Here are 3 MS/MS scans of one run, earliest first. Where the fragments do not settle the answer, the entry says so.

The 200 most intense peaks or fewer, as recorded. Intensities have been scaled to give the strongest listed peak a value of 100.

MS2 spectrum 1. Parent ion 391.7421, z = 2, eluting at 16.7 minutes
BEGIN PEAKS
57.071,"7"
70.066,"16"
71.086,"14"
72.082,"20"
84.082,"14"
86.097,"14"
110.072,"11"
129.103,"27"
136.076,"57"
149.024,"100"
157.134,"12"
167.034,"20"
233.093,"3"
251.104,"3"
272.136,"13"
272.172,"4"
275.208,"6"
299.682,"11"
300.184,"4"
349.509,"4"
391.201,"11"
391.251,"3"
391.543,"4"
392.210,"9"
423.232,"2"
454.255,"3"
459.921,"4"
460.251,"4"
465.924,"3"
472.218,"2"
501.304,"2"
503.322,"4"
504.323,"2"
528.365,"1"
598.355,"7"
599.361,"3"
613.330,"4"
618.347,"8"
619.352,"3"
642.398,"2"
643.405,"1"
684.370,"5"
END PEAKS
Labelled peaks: 275.208: y2, 501.304: y4, 598.355: y5, 299.682: y5 2+, 129.103: y1-H2O, 157.134: a2, 70.066: imm(P), 84.082: imm(K-NH3), 86.097: imm(L/I), 300.184: y5 2+ 13C, 599.361: y5 13C
First choice: ALPPEKK 55%; another sequence or form 45%

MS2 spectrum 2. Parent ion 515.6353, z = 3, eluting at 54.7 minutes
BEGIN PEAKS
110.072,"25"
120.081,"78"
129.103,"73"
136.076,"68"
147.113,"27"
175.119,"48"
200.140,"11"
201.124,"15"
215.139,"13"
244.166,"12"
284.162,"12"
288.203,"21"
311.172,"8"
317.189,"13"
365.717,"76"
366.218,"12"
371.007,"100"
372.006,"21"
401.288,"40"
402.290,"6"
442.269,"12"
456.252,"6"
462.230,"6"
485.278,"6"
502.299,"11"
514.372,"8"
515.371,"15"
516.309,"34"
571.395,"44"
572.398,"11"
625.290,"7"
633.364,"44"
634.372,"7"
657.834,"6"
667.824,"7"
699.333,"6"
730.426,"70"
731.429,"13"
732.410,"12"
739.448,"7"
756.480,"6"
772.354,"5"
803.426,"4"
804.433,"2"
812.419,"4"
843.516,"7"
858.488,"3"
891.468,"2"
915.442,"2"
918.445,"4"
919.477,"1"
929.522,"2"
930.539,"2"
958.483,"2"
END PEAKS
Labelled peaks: 147.113: y1, 244.166: y2, 633.364: y5, 317.189: y5 2+, 502.299: y8 2+, 129.103: y1-H2O, 120.081: imm(F), 634.372: y5 13C
First choice: KGWGLRTLEFIPK 30%; another sequence or form 70%

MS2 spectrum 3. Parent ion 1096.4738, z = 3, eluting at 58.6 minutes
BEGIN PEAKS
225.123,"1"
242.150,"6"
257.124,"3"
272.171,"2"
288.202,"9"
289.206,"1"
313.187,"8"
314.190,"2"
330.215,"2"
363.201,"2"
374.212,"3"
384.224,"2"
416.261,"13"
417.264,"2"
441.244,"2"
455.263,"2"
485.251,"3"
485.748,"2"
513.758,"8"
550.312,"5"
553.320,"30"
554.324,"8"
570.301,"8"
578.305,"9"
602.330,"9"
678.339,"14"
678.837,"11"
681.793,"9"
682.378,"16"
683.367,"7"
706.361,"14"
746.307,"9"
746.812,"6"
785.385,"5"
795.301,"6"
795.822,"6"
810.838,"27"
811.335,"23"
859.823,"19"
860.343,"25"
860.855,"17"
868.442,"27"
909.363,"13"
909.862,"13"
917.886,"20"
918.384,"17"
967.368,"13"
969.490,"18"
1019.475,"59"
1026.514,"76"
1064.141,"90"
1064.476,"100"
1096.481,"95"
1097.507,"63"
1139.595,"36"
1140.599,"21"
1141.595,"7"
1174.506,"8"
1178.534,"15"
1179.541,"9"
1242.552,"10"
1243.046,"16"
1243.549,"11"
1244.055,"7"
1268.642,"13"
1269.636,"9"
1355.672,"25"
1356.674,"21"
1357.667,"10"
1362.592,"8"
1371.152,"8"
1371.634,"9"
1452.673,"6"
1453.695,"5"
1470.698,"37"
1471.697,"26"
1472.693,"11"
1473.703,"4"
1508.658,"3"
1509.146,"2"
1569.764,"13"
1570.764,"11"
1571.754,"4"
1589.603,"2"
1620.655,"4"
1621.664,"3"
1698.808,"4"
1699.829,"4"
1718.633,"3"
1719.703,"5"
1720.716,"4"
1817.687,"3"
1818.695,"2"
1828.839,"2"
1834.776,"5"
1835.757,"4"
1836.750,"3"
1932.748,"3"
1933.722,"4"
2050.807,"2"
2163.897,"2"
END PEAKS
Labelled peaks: none made
First choice: not identified

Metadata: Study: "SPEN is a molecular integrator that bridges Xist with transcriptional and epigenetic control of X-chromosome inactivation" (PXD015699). Sample source (organism): Mus musculus. Sample conditions: material: nuclear extract; extract: GFP-trap immunoprecipitate. Proteins were digested with trypsin. Fragmentation was carried out by HCD, with Q Exactive HF-X as the instrument.